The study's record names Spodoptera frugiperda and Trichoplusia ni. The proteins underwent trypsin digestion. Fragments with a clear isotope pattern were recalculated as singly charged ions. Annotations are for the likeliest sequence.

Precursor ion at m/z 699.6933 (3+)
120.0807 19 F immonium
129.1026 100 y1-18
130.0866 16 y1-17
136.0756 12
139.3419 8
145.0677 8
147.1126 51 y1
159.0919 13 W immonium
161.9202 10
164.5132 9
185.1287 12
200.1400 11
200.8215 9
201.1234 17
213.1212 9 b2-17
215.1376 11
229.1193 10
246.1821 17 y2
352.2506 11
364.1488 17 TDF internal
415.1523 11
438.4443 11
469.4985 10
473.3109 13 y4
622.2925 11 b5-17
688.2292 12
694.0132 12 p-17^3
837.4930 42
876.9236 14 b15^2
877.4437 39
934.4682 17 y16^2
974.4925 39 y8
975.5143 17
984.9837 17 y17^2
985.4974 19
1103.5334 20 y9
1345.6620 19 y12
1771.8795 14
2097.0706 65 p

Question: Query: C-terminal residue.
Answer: The residue is lysine (K).

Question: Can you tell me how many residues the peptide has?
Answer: 18 residues.

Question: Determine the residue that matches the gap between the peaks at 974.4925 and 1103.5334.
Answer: Observed 129.0409, residue mass 129.0426, matched to glutamate (E).

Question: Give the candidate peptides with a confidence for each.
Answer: KTDFFIGGKEGEWEQVVK, 99%

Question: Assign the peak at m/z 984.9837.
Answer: m/z 984.9837: y17^2, the last 17 residues (TDFFIGGKEGEWEQVVK), charge 2+.

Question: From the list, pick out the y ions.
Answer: y1, y2, y4, y8, y9, y12, y16 and y17.

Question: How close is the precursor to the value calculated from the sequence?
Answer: Theory gives m/z 699.6932; the error is then +0.1 ppm.